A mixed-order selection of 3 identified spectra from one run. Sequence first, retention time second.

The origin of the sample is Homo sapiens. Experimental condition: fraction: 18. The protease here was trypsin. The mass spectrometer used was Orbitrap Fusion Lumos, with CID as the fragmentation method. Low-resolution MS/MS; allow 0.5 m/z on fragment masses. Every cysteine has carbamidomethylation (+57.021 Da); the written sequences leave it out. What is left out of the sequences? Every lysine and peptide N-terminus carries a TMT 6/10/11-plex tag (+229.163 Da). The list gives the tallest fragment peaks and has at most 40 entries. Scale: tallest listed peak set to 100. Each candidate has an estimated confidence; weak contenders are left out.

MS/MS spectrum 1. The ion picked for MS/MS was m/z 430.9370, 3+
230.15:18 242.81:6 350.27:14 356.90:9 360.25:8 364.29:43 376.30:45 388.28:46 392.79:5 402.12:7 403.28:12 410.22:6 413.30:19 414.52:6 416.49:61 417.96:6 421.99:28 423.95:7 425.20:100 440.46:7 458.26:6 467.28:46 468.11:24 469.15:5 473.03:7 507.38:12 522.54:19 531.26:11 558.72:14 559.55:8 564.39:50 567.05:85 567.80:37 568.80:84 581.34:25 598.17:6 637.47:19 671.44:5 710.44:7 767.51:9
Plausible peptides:
1. RVLEGMK | 99%
Peak annotations:
425.20  prec-H2O+++
564.39  y3
467.28  b2-H2O
376.30  y1
364.29  b4++
581.34  b3-NH3
507.38  y2
710.44  b4-NH3
458.26  b6++
392.79  b5++
Eluted at 46.0 min

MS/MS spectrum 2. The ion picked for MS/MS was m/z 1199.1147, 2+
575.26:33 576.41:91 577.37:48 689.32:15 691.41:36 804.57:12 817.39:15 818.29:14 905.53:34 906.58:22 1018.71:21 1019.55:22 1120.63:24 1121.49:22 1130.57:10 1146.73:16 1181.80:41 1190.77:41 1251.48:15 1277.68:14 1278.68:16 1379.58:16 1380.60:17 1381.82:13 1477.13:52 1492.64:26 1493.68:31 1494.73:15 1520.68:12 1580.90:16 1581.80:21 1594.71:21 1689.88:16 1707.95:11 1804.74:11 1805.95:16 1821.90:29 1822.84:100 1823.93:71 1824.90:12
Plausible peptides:
1. TEDNQSSEMQLTIDSLK | 99%
Peak annotations:
1822.84  y14
576.41  y3
1823.93  y14 isotope
691.41  y4
905.53  y6
575.26  b3
1493.68  y11
1821.90  b14
1492.64  b11
1120.63  b8
906.58  y6 isotope
1018.71  y7
1380.60  b10 isotope
1379.58  b10
1146.73  y8
1805.95  y14-NH3
1580.90  y12
1251.48  b9
689.32  b4
817.39  b5
1494.73  y11 isotope
1277.68  y9
804.57  y5
1804.74  b14-NH3
Eluted at 98.1 min

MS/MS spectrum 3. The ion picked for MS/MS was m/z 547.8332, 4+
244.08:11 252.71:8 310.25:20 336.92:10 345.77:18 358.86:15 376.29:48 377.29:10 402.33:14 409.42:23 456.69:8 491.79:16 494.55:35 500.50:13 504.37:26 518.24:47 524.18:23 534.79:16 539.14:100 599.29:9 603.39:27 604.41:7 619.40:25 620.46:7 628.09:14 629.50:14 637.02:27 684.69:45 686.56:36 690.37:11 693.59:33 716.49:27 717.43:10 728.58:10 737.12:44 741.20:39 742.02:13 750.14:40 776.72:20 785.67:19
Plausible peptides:
1. IFLLTNNNLLLADQK | 99%
Peak annotations:
376.29  y1
684.69  b10-H2O++
737.12  y11++
750.14  b11++
741.20  b11-H2O++
686.56  y10++
693.59  b10++
603.39  b3
637.02  b9++
716.49  b4
504.37  y2
619.40  y3
310.25  y3++
776.72  b12-H2O++
785.67  b12++
345.77  y4++
402.33  y5++
629.50  y9++
628.09  b9-H2O++
690.37  y4
717.43  b4 isotope
377.29  y1 isotope
252.71  y2++
604.41  b3 isotope
Eluted at 145.1 min